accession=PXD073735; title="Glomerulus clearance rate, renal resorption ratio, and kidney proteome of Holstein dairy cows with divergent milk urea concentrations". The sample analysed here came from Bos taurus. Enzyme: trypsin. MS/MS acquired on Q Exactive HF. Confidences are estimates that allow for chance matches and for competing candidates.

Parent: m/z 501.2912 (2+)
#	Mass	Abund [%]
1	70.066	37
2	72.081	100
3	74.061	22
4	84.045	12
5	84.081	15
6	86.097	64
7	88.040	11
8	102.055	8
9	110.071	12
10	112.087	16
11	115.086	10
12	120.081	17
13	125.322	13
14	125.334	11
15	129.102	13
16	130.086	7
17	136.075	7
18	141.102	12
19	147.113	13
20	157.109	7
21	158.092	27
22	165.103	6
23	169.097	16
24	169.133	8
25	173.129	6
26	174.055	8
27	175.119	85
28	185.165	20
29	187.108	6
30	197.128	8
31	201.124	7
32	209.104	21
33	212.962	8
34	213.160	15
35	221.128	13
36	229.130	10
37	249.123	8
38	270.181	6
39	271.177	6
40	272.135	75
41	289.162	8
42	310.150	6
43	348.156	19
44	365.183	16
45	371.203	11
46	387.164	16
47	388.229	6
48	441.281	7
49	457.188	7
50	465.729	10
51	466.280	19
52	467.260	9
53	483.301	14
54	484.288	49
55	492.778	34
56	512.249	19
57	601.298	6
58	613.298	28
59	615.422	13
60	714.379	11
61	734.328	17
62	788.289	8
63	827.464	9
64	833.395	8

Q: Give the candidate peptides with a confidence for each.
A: RDDITLLR [99%]

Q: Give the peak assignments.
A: y1 at 175.12 | y5 at 615.42 | b2 at 272.14 | b3 at 387.16 | b5 at 601.30 | b6 at 714.38 | b7 at 827.46 | y1-H2O at 157.11 | y1-NH3 at 158.09 | y2-NH3 at 271.18 | precursor-NH3^2 at 492.78 | immonium T at 74.06 | immonium L/I at 86.10 | immonium D at 88.04 | immonium R-NH3 at 112.09

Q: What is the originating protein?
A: Early endosome antigen 1 (EEA1, A0AAA9T7M1), residues 137 to 144.

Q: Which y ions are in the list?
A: y1 and y5.